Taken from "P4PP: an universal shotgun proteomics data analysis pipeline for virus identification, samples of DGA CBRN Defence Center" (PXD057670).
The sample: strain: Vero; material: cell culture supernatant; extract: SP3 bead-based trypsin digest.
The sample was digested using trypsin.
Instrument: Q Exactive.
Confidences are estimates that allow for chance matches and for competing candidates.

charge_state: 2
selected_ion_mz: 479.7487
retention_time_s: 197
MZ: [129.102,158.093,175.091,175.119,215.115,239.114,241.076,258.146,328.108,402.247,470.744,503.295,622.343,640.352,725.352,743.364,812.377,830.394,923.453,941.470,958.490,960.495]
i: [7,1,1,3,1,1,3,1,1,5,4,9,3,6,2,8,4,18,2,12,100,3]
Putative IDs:
* KSCHTGLGR (confidence 0.99)
Modified residues: none | Elemental formula: C38H67N15O12S | Share of listed intensity explained: 85% | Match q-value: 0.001 | Neutral mass: 957.483 Da | Order taken from the database: G6-G8
Fragment annotation:
  158.093 y1-NH3
  175.119 y1
  215.115 y2-NH3
  328.108 int(SCH)
  402.247 y4
  470.744 prec-H2O²⁺
  503.295 y5
  622.343 y6-H2O
  640.352 y6
  725.352 y7-H2O
  743.364 y7
  812.377 y8-H2O
  830.394 y8
  958.490 prec